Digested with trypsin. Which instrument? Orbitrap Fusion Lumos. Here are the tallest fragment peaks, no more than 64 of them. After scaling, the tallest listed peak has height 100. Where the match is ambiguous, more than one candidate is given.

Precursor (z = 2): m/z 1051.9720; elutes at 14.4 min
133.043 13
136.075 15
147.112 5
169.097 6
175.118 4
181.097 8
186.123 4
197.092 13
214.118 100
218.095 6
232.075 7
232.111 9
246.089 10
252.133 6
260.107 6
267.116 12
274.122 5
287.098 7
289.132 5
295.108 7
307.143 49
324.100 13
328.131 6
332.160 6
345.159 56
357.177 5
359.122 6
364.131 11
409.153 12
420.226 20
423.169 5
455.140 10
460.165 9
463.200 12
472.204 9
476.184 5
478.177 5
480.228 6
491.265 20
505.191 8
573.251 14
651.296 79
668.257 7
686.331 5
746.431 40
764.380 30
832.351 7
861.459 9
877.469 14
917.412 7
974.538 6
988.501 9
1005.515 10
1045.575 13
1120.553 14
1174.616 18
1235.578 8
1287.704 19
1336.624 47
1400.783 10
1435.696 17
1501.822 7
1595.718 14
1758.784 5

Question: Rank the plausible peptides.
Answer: VNMYC[Carbamidomethyl]VTDDQLIC[Carbamidomethyl]ALC[Carbamidomethyl]K, probability 0.99

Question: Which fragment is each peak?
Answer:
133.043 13 Imm-C(cam)
136.075 15 Imm-Y
147.112 5 y1
169.097 6 none
175.118 4 none
181.097 8 none
186.123 4 a2
197.092 13 b2-NH3
214.118 100 b2
218.095 6 NM-CO internal
232.075 7 C[Carbamidomethyl]A internal
232.111 9 C[Carbamidomethyl]V-CO internal
246.089 10 NM internal
252.133 6 none
260.107 6 C[Carbamidomethyl]V internal
267.116 12 none
274.122 5 IC[Carbamidomethyl] internal
287.098 7 none
289.132 5 y2-H2O
295.108 7 none
307.143 49 y2
324.100 13 YC[Carbamidomethyl] internal
328.131 6 b3-NH3
332.160 6 none
345.159 56 b3
357.177 5 DQL internal
359.122 6 DDQ internal
364.131 11 none
409.153 12 NMY internal
420.226 20 y3
423.169 5 YC[Carbamidomethyl]V internal
455.140 10 MYC[Carbamidomethyl] internal
460.165 9 TDDQ internal
463.200 12 none
472.204 9 DDQL internal
476.184 5 C[Carbamidomethyl]VTD internal
478.177 5 none
480.228 6 none
491.265 20 y4
505.191 8 C[Carbamidomethyl]ALC[Carbamidomethyl] internal
573.251 14 none
651.296 79 y5
668.257 7 b5
686.331 5 none
746.431 40 none
764.380 30 y6
832.351 7 none
861.459 9 none
877.469 14 y7
917.412 7 none
974.538 6 none
988.501 9 y8-NH3
1005.515 10 y8
1045.575 13 none
1120.553 14 y9
1174.616 18 none
1235.578 8 y10
1287.704 19 none
1336.624 47 y11
1400.783 10 none
1435.696 17 y12
1501.822 7 none
1595.718 14 y13
1758.784 5 y14

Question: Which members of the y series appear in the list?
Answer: y1, y2, y3, y4, y5, y6, y7, y8, y9, y10, y11, y12, y13 and y14.

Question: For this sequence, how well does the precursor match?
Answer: The calculated m/z equals 1051.9725; accordingly, the error equals -0.5 ppm.

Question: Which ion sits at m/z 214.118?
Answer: Peak m/z 214.118 -> b2: the first 2 residues (VN), charge 1+.

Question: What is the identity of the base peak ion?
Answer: The peak at m/z 214.118 is the ion b2, which here means the first 2 residues (VN), charge 1+.